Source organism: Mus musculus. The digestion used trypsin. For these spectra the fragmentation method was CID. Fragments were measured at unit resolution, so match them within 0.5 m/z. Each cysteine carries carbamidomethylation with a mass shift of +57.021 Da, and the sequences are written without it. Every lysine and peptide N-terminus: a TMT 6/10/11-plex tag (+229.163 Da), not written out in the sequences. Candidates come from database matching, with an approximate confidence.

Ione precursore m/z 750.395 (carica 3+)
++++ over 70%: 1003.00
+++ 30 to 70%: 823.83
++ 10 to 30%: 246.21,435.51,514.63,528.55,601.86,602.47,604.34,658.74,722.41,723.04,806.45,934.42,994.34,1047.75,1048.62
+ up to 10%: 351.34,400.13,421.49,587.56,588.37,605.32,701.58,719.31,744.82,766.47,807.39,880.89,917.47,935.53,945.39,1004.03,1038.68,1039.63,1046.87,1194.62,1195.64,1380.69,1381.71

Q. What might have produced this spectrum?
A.
#1 KNPAWFLQSDNEDAR (prob. 0.99)

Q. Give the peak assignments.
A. 246.21 is y2; 604.34 is y5; 719.31 is y6; 806.45 is y7; 934.42 is y8; 1194.62 is y10; 1380.69 is y11; 587.56 is b1; 701.58 is b2; 351.34 is b2^2+; 400.13 is b3^2+; 435.51 is b4^2+; 528.55 is b5^2+; 601.86 is b6^2+; 658.74 is b7^2+; 722.41 is b8^2+; 823.83 is b10^2+; 880.89 is b11^2+; 945.39 is b12^2+; 1003.00 is b13^2+; 917.47 is y8-NH3; 605.32 is y5 isotope; 807.39 is y7 isotope; 935.53 is y8 isotope; 1195.64 is y10 isotope

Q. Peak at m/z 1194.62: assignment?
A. Peak m/z 1194.62 -> y10: the last 10 residues (FLQSDNEDAR), charge 1+.

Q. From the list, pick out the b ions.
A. b1, b2, b3, b4, b5, b6, b7, b8, b10, b11, b12 and b13.

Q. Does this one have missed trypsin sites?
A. Count: 1. Location: after K1.

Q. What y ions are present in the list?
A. y2, y5, y6, y7, y8, y10 and y11.